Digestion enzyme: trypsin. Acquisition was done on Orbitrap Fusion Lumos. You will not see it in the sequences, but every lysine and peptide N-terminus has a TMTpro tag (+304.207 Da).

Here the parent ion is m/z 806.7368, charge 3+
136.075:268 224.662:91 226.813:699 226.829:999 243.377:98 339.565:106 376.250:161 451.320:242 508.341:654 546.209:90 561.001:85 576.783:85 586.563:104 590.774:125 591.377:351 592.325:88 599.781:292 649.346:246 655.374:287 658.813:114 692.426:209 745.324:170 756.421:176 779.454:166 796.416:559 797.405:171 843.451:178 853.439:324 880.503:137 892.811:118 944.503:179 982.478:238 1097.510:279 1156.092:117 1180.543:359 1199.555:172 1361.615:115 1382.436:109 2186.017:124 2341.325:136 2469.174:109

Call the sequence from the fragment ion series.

Precursor: m/z 806.7368; charge: 3+; neutral mass: 2417.189 Da.

Reading the y ions from the C-terminus, with water plus a proton (19.018) as the start:
y1 451.320: +432.302 = K(+304.21)
y2 508.341: +57.021 = G
y3 655.374: +147.033 = M(+15.99)
y4 756.421: +101.047 = T
y5 843.451: +87.030 = S
y6 944.503: +101.052 = T
Final y -> MH+: 1473.69 = a gap, left open

b ladder as read from the N-terminus, with a proton (1.007) as the base:
b1 376.250: +375.243 = A with the terminal +304.21
b3 592.325: +216.075 = perhaps C + L/I, or D + T, or E + S (order unknown)
b4 649.346: +57.021 = G
b5 796.416: +147.070 = F
b6 853.439: +57.023 = G
b7 982.478: +129.039 = E
b8 1097.510: +115.032 = D
b10 1361.615: +264.105 = perhaps T + Y (order unknown)

Across the two ladders, b 1361.615 to the complement of y 944.503: 113.09 = L/I

Result: A[216.075 Da]GFGED[264.105 Da]LTSTM(ox)GK, incomplete where a mass is shown. Read L as L or I.

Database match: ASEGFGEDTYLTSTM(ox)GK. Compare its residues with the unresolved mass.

The gap of 216.075 is SE, calculated 216.075.
The gap of 264.105 is TY, calculated 264.111.
The peptide's calculated mass is 2417.192 Da.

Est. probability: 99%
Marked peaks: imm Y 136.075; b1 376.250; y1 451.320; y2 508.341; y3-64 591.377; b3 592.325; b4 649.346; y3 655.374; y4-64 692.426; y4 756.421; y5-64 779.454; b5 796.416; y5 843.451; b6 853.439; y6-64 880.503; y6 944.503; b7 982.478; b8 1097.510; b9-18 1180.543; b10 1361.615